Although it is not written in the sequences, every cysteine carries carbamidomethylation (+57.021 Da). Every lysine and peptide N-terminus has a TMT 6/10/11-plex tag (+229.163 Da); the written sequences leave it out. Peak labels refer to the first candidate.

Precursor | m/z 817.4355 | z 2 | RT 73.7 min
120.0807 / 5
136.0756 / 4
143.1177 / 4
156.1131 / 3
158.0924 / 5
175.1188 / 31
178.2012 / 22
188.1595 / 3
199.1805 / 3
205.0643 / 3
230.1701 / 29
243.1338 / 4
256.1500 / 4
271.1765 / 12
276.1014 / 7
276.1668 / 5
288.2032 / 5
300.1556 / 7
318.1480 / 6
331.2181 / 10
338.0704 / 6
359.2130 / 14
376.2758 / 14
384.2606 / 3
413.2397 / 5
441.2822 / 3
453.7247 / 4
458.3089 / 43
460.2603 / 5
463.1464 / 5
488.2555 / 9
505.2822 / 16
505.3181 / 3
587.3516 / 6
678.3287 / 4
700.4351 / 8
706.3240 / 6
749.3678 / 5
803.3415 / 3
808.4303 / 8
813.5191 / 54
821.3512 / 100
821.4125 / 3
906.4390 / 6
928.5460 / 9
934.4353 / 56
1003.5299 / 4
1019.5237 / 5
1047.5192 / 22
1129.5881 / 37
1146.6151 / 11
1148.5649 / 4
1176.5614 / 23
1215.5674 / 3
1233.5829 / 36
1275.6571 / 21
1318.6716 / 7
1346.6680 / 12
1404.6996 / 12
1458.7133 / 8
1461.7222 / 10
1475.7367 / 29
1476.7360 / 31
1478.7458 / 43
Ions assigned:
| m/z | ion |
|---|---|
| 175.12 | y1+ |
| 288.20 | y2+ |
| 458.31 | y4+ |
| 587.35 | y5+ |
| 700.44 | y6+ |
| 813.52 | y7+ |
| 928.55 | y8+ |
| 1146.62 | y9+ |
| 1275.66 | y10+ |
| 359.21 | b1+ |
| 488.26 | b2+ |
| 706.32 | b3+ |
| 821.35 | b4+ |
| 934.44 | b5+ |
| 1047.52 | b6+ |
| 1176.56 | b7+ |
| 1233.58 | b8+ |
| 1346.67 | b9+ |
| 158.09 | y1-NH3+ |
| 271.18 | y2-NH3+ |
| 384.26 | y3-NH3+ |
| 441.28 | y4-NH3+ |
| 1129.59 | y9-NH3+ |
| 803.34 | b4-H2O+ |
| 1215.57 | b8-H2O+ |
| 331.22 | a1+ |
| 460.26 | a2+ |
| 678.33 | a3+ |
| 906.44 | a5+ |
| 1019.52 | a6+ |
| 1148.56 | a7+ |
| 1318.67 | a9+ |
| 808.43 | p-H2O++ |
| 243.13 | internal IE |
| 300.16 | internal IEG |
| 413.24 | internal IIEG |
| 463.15 | internal EW[Dioxidation]D |
| 230.17 | whole tag |
Possible sequences:
1. EEW[Dioxidation]DIIEGLIR: 90%
Modifications: dioxidation on W3; Error: +0.2 ppm; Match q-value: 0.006; Protein match: 2,4-dienoyl-CoA reductase [(3E)-enoyl-CoA-producing], mitochondrial (Decr1, Q9CQ62); Location: 320-330; Stretches of unproven order: none

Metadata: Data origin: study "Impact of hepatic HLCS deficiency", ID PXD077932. This one is from Mus musculus. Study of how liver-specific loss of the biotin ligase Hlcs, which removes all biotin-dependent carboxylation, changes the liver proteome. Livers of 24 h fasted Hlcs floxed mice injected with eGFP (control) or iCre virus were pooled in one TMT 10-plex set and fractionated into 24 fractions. Conditions of this sample: run type: fraction series; material: liver; genotype: Hlcs floxed; time: 24 h fasted; tmt mix: eGFP-injected control and iCre-injected Hlcs liver knockout; fraction: 13. The protease here was trypsin. The measurements used Orbitrap Fusion Lumos as the mass spectrometer and HCD for fragmentation.